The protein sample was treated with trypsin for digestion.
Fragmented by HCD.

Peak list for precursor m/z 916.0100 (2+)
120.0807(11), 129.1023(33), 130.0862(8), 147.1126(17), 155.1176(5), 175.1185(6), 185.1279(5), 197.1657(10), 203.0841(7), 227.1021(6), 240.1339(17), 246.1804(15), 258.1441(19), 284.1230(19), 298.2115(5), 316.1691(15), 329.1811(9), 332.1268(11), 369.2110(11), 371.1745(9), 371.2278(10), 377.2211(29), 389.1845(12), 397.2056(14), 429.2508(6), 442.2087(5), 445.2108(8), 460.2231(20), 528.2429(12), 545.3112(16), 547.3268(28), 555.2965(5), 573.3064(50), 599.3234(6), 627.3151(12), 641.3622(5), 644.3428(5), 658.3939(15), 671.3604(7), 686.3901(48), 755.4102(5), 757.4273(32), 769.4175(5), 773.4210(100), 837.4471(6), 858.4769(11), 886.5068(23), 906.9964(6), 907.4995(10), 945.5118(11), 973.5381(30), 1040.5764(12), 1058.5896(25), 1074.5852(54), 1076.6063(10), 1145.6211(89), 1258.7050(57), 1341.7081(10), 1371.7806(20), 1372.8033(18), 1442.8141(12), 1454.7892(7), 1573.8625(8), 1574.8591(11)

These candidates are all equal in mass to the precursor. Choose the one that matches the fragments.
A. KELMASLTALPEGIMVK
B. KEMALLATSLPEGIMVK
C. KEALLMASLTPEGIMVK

KEMALLATSLPEGIMVK, option B.

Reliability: 0.99
Interpreted peaks: 147.11 [y1] | 246.18 [y2] | 377.22 [y3] | 547.33 [y5] | 773.42 [y7] | 886.51 [y8] | 973.54 [y9] | 1074.59 [y10] | 1145.62 [y11] | 1258.71 [y12] | 1371.78 [y13] | 1442.81 [y14] | 1573.86 [y15] | 258.14 [b2] | 389.18 [b3] | 460.22 [b4] | 573.31 [b5] | 686.39 [b6] | 757.43 [b7] | 858.48 [b8] | 945.51 [b9] | 1058.59 [b10] | 1341.71 [b13] | 671.36 [b13^2] | 1454.79 [b14] | 129.10 [y1-18] | 130.09 [y1-17] | 755.41 [y7-18] | 240.13 [b2-18] | 371.17 [b3-18] | 442.21 [b4-18] | 555.30 [b5-18] | 1040.58 [b10-18] | 545.31 [a5] | 658.39 [a6] | 907.00 [precursor-18^2] | 907.50 [precursor-17^2] | 185.13 [internal AL] | 203.08 [internal MA] | 227.10 [internal PE] | 284.12 [internal PEG] | 298.21 [internal ALL] | 316.17 [internal MAL] | 332.13 [internal EMA] | 397.21 [internal LPEG] | 429.25 [internal MALL] | 445.21 [internal EMAL] | 627.32 [internal PEGIMV] | 1574.86 [y15 isotope]